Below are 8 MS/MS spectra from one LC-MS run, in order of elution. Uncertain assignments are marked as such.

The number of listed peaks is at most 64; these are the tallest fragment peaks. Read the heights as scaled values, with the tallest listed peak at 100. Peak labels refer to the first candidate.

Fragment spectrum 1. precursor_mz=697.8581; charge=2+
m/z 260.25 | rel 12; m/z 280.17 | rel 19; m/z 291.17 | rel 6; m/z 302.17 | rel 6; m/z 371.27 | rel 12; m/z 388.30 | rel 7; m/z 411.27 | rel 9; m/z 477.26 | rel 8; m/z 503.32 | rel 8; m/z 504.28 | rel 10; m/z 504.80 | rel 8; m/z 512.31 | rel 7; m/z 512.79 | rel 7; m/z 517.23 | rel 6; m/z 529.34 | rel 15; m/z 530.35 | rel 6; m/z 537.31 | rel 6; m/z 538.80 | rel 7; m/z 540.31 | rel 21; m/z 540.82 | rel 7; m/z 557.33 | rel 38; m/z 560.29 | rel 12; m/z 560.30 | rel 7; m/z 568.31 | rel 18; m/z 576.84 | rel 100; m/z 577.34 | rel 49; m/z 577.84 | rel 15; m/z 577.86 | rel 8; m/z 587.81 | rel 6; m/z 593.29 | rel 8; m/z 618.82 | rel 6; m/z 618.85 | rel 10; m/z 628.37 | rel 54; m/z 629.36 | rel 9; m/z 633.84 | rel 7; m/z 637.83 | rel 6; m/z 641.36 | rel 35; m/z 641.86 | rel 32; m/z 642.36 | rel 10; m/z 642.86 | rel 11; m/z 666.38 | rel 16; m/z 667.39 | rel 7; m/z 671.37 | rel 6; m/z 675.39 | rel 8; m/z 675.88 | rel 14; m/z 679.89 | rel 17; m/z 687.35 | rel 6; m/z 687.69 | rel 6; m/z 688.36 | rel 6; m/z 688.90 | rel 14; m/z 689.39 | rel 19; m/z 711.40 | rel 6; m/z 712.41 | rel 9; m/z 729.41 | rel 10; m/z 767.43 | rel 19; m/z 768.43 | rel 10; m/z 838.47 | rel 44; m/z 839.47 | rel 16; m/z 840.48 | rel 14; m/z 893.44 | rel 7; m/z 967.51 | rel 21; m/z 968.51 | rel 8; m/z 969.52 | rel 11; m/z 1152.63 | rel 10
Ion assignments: 260.25 y2, 388.30 y3, 503.32 y4, 666.38 y5, 767.43 y6, 838.47 y7, 967.51 y8, 1152.63 y9, 576.84 y9++, 641.36 y10++, 557.33 b4, 628.37 b5, 729.41 b6, 504.28 b8++, 371.27 y3-NH3, 411.27 b3-NH3, 540.31 b4-NH3, 711.40 b6-H2O, 712.41 b6-NH3, 529.34 a4, 688.90 prec-H2O++, 629.36 b5 isotope, 667.39 y5 isotope, 768.43 y6 isotope, 839.47 y7 isotope, 968.51 y8 isotope
Top candidate: LEK(cam)EATYDQIK
How sure: likely

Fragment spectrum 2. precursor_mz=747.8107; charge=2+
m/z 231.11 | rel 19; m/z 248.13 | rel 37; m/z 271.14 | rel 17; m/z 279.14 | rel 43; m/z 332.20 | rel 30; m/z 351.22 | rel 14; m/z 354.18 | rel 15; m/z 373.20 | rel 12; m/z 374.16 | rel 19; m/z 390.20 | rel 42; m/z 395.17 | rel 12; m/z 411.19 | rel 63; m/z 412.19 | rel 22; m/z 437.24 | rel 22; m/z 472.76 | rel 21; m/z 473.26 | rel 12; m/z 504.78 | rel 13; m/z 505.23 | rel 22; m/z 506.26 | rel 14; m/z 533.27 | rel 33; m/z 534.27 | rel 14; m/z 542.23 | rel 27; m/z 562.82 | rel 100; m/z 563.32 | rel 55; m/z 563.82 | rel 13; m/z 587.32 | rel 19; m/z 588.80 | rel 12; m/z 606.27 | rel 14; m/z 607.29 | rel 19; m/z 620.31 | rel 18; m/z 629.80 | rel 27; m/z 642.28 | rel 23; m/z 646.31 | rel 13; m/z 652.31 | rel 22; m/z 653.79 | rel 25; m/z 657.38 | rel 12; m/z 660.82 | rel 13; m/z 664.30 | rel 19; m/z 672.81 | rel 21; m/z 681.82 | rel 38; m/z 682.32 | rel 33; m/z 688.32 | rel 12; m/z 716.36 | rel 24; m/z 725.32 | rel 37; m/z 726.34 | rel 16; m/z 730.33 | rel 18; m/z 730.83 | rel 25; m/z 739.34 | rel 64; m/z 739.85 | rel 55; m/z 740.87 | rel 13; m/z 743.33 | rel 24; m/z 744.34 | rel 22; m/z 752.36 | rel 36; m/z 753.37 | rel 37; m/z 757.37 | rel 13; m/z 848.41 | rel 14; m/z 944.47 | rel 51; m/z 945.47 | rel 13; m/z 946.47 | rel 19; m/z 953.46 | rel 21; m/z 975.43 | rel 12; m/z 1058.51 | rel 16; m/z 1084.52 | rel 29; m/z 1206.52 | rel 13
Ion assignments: 248.13 y2, 411.19 y3, 542.23 y4, 752.36 y6, 1206.52 y10, 660.82 y11++, 390.20 b4, 505.23 b5, 606.27 b6, 743.33 b7, 953.46 b9, 1084.52 b10, 681.82 b12++, 231.11 y2-NH3, 271.14 b3-H2O, 373.20 b4-NH3, 725.32 b7-H2O, 412.19 y3 isotope
Top candidate: SSNTDTHPLMYDN
How sure: confident
Precursor mass error: -1.6 ppm
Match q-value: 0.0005
Taxon: Saccharomyces cerevisiae
Peptide ends: one end was not made by the enzyme
Stretches of unproven order: P8-L9

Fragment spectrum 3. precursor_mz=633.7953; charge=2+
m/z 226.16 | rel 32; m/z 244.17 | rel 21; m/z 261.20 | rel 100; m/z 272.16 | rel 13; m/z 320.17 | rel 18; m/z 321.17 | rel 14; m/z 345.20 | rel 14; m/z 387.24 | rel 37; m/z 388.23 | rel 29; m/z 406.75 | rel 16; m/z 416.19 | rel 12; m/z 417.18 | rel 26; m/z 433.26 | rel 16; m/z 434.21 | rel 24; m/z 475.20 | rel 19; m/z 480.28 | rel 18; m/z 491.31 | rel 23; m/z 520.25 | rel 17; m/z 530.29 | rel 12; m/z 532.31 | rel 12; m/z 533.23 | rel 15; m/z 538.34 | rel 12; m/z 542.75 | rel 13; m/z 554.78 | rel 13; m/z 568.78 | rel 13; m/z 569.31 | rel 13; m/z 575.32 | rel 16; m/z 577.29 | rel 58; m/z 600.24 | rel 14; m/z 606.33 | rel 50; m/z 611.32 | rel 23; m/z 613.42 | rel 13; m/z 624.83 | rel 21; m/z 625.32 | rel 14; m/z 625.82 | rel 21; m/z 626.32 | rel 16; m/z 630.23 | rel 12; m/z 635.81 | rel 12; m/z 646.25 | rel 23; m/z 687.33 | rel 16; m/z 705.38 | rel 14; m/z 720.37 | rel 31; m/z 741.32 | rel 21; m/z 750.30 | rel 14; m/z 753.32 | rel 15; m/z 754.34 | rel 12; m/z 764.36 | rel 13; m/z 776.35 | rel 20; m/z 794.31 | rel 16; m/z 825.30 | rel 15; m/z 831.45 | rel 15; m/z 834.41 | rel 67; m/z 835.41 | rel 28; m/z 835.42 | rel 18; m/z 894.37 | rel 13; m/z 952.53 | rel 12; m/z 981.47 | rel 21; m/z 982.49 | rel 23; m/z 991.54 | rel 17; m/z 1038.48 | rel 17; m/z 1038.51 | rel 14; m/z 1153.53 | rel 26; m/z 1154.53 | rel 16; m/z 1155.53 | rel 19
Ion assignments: 261.20 y2, 491.31 y4, 606.33 y5, 720.37 y6, 834.41 y7, 981.47 y8, 1038.48 y9, 1153.53 y10, 577.29 y10++, 433.26 b4, 776.35 b7, 244.17 y2-NH3, 416.19 b4-NH3, 530.29 b5-NH3, 624.83 prec-H2O++, 835.41 y7 isotope, 1154.53 y10 isotope
Top candidate: IN(deam)GFNNDMVNK
How sure: probable
Precursor mass error: +4.0 ppm
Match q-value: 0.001
Taxon: Saccharomyces cerevisiae
Stretches of unproven order: M8-V9, N10-K11

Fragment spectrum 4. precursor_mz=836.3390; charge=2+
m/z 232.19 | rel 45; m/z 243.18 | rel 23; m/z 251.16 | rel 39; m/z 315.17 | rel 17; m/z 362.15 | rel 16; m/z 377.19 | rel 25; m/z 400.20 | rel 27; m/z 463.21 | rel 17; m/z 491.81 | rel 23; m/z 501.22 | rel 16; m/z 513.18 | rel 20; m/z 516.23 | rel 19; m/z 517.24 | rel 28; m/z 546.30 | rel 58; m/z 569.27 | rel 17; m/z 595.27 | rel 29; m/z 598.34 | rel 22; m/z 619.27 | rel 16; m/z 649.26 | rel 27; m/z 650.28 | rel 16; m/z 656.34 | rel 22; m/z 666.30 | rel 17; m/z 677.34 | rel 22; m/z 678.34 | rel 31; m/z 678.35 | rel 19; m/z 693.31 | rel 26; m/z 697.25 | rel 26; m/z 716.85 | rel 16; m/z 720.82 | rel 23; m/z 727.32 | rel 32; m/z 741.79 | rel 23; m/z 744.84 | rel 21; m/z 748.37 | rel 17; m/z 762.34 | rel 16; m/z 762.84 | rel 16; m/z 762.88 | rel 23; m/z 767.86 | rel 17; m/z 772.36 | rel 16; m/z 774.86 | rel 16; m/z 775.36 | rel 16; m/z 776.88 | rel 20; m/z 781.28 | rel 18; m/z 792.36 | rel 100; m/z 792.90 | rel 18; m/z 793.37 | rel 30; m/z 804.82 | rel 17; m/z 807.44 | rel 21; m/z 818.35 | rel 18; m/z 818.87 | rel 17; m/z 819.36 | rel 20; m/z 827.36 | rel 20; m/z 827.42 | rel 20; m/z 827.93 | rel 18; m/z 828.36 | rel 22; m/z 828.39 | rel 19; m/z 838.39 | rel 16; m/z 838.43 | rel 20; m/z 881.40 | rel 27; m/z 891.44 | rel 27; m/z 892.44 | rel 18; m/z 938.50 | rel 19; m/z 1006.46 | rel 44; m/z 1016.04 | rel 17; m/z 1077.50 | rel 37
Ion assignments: 232.19 y2, 546.30 y5, 677.34 y6, 792.36 y7, 891.44 y8, 1006.46 y9, 1077.50 y10, 595.27 b5, 666.30 b6, 781.28 b7, 775.36 y7-NH3, 649.26 b6-NH3, 251.16 a2, 827.36 prec-H2O++, 892.44 y8 isotope
Top candidate: MFDNSADVDMDAQGR
How sure: confident
Precursor mass error: -1.8 ppm
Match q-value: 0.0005
Taxon: Saccharomyces cerevisiae
Peptide ends: one end was not made by the enzyme
Stretches of unproven order: M1-S5, D11-Q13, G14-R15

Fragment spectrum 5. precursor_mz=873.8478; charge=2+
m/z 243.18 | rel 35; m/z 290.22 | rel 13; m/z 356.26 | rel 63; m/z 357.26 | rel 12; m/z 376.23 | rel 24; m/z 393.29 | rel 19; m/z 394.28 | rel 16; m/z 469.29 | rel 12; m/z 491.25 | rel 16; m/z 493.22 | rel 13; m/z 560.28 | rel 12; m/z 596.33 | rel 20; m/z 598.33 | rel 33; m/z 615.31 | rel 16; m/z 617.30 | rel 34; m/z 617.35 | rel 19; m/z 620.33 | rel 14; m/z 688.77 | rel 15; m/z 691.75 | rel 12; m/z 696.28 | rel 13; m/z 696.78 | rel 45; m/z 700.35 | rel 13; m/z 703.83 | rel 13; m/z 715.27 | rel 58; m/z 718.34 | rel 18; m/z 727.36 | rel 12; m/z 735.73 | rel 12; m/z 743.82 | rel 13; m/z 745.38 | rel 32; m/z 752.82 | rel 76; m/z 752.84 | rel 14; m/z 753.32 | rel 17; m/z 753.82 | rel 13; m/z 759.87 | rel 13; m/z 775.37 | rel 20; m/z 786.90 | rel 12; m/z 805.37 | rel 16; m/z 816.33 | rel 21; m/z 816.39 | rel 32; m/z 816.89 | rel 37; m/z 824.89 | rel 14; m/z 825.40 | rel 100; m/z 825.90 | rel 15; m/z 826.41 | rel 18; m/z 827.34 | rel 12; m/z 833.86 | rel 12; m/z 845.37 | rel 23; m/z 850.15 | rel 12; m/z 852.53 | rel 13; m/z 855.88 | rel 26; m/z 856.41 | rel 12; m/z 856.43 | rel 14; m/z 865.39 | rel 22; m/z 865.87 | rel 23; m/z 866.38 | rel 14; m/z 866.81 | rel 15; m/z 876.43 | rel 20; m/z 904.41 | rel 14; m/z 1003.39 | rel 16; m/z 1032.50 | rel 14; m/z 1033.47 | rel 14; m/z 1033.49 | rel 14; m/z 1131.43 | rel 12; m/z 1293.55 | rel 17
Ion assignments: 376.23 y3, 491.25 y4, 715.27 y6, 816.39 y7, 1131.43 y10, 696.28 y12++, 752.82 y13++, 243.18 b2, 356.26 b3, 745.38 b6, 1032.50 b9, 560.28 y5-H3PO4, 617.30 y6-H3PO4, 718.34 y7-H3PO4, 775.37 y8-H3PO4, 904.41 y9-H3PO4, 1033.47 y10-H3PO4, 1293.55 y12-H3PO4, 703.83 y13-H3PO4++, 469.29 b4-H2O, 598.33 b5-H2O, 727.36 b6-H2O, 856.43 b7-H2O, 824.89 prec-H3PO4++, 357.26 b3 isotope
Top candidate: ELIMEEEGTGS(ph)DSNR
How sure: probable
Other contenders: ELIMEEEGTGSDS(ph)NR, unlikely
The site of the modification is ambiguous.
Precursor mass error: -0.3 ppm
Taxon: Saccharomyces cerevisiae
Stretches of unproven order: E1-L2, M4-E5, E7-G8, G10-S11, S13-R15

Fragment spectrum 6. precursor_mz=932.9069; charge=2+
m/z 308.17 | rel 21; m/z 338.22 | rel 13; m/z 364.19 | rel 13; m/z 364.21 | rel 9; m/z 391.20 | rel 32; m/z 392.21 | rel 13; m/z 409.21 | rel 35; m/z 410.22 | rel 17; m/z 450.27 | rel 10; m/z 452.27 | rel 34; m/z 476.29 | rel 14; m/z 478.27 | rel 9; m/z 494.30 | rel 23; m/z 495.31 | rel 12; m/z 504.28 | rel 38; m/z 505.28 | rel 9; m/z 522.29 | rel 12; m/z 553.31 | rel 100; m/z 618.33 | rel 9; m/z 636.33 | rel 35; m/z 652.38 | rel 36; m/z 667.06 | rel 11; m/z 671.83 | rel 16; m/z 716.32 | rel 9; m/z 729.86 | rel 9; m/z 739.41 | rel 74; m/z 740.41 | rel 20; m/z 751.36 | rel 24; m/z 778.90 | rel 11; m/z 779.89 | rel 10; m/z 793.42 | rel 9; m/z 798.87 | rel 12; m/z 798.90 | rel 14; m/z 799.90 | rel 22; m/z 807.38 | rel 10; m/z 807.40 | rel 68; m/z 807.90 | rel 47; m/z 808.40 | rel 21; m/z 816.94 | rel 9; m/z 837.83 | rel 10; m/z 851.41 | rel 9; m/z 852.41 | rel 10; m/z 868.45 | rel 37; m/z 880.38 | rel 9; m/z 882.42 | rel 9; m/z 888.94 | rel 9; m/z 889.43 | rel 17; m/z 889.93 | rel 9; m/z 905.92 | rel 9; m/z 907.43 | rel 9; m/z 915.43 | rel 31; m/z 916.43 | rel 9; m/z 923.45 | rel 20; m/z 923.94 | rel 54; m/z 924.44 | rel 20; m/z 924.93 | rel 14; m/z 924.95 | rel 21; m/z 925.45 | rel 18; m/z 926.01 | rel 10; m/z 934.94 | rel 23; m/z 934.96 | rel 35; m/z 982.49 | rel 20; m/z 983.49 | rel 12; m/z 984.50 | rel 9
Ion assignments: 338.22 y2, 452.27 y3, 553.31 y4, 652.38 y5, 739.41 y6, 868.45 y7, 983.49 y8, 807.90 y14++, 889.43 y15++, 308.17 b3, 409.21 b4, 522.29 b5, 636.33 b6, 751.36 b7, 882.42 b8, 851.41 y7-NH3, 391.20 b4-H2O, 504.28 b5-H2O, 618.33 b6-H2O, 494.30 a5, 923.94 prec-H2O++, 505.28 b5-H2O isotope, 740.41 y6 isotope, 984.50 y8 isotope
Top candidate: SYGTINDMN(deam)ESVTNYR
How sure: possible
Other contenders: SYGTINDMNESVTNYR at M+1, possible
Either deamidation, or the instrument picked a heavier isotope.
Taxon: Saccharomyces cerevisiae

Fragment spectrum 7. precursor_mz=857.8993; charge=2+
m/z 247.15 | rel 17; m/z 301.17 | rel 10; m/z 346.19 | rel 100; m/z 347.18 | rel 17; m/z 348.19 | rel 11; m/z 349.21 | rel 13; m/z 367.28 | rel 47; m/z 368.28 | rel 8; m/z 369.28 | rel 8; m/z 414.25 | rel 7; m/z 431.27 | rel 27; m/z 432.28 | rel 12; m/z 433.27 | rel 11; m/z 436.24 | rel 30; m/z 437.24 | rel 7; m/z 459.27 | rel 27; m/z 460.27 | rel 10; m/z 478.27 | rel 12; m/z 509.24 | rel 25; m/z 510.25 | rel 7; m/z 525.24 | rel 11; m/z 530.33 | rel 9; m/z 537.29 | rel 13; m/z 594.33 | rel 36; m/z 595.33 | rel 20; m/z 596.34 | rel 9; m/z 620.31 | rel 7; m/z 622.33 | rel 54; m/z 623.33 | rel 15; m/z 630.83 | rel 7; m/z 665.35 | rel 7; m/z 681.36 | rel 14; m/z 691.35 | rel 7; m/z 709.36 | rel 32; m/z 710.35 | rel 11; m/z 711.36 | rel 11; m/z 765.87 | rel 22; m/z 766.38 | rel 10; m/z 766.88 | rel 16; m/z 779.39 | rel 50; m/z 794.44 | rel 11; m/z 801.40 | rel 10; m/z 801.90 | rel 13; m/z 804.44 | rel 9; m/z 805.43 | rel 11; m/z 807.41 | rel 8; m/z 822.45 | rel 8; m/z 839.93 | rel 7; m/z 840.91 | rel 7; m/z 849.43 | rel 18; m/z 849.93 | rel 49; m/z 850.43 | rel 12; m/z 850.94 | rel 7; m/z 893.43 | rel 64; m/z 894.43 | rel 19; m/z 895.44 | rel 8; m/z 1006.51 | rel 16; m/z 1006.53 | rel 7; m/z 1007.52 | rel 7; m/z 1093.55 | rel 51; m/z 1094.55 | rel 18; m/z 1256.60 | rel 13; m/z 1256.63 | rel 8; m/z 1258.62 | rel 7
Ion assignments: no assignments
Top candidate: no reliable match

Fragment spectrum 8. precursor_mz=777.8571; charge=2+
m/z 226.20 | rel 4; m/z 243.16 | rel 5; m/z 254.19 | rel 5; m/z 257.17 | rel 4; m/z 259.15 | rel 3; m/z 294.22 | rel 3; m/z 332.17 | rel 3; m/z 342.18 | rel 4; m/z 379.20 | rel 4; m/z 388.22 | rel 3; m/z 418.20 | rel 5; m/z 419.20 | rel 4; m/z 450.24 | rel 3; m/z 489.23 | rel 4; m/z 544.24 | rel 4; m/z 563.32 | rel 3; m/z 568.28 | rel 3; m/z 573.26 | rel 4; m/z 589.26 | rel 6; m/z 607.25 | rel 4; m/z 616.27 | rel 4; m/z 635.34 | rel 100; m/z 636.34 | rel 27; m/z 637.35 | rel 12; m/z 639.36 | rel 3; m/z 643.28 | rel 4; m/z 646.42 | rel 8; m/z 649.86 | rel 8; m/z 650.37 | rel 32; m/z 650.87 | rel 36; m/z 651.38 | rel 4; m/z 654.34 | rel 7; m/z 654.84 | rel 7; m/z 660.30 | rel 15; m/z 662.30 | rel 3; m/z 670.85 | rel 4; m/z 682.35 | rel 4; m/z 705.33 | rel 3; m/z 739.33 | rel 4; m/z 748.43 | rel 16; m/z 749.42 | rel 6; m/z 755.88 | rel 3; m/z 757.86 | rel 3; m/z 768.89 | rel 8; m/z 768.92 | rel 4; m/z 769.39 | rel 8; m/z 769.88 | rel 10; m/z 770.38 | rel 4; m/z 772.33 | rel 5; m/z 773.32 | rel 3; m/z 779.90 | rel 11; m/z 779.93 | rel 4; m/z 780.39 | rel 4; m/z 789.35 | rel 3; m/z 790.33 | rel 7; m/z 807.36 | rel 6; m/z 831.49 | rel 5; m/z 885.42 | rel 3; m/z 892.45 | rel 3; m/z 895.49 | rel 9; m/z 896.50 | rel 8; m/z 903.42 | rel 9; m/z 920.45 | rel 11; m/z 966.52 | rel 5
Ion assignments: 294.22 y2, 635.34 y5, 748.43 y6, 895.49 y7, 966.52 y8, 418.20 b4, 589.26 b6, 660.30 b7, 807.36 b8, 920.45 b9, 643.28 b7-NH3, 789.35 b8-H2O, 790.33 b8-NH3, 903.42 b9-NH3, 892.45 a9, 768.89 prec-H2O++, 636.34 y5 isotope, 749.42 y6 isotope
Top candidate: SSQDGNAFIPEDFK
How sure: probable
Precursor mass error: -0.1 ppm
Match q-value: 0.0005
Taxon: Saccharomyces cerevisiae
Peptide ends: one end was not made by the enzyme
Stretches of unproven order: S1-D4, G5-N6, P10-D12, F13-K14

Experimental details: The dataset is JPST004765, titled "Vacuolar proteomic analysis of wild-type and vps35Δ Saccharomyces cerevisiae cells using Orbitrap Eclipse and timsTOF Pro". The sample originates from Saccharomyces cerevisiae. Vacuoles isolated from stationary-phase yeast cells; label-free LC-MS/MS acquired on Orbitrap Eclipse and timsTOF Pro for cross-validation. Recorded for this sample: strain: BY4741; material: isolated vacuoles; genotype: vps35 deletion; time: stationary phase. Enzymatic digestion was performed using trypsin. Fragment masses are of low resolution, good to about 0.5 m/z.